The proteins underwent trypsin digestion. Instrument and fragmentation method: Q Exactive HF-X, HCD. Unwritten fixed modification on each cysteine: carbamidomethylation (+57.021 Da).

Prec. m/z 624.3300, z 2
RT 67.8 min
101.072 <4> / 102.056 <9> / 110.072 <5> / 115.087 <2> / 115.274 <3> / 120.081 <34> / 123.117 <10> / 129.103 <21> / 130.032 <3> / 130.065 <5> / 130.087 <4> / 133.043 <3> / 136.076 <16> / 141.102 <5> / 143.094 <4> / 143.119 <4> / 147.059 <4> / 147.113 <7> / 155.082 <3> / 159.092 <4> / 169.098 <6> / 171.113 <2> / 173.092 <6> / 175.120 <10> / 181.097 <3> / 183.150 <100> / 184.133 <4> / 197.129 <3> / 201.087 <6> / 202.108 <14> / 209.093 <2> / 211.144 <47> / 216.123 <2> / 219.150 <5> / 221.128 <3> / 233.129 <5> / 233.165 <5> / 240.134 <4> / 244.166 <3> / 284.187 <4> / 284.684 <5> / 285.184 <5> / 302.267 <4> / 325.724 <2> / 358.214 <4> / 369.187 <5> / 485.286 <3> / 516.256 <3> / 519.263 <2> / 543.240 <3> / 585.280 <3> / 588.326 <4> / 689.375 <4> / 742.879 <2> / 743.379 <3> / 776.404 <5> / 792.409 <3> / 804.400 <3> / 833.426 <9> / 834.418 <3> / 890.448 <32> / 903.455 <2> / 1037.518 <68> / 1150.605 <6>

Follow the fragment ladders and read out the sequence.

The uncharged mass of the precursor at m/z 624.3300 (2+) is 1246.645 Da.

We read the y series from the C-terminus, starting from water plus a proton (19.018):
y1 175.120: +156.102 = R
y? 588.326: +413.206 = residues not identified by this step
y? 689.375: +101.049 = T
y? 776.404: +87.029 = S
y? 833.426: +57.022 = G
y? 890.448: +57.022 = G
y? 1037.518: +147.070 = F
y? 1150.605: +113.087 = L/I
The whole peptide (MH+) lies 97.05 above the last y ion, matching P

We read the b series from the N-terminus, starting from a proton (1.007):
b2 211.144: +210.137 = a gap (could be L/I + P, in either order)
b3 358.214: +147.070 = F

What the steps support is PLFGGST[413.206]R; they leave the rest open. Any L could be I.

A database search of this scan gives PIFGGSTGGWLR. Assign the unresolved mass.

413.206 = GGWL (calculated 413.206)
The whole peptide comes to 1246.646 Da, against 1246.645 measured.

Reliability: 99%
Matched peaks: y1+ +R 175.120, y5+ 588.326, y6+ +T 689.375, y7+ +S 776.404, y8+ +G 833.426, y9+ +G 890.448, y10+ +F 1037.518, y10++ 519.263, y11+ +I 1150.605, b2+ +PI 211.144, b3+ +F 358.214, a2+ 183.150, imm F 120.081, imm W 159.092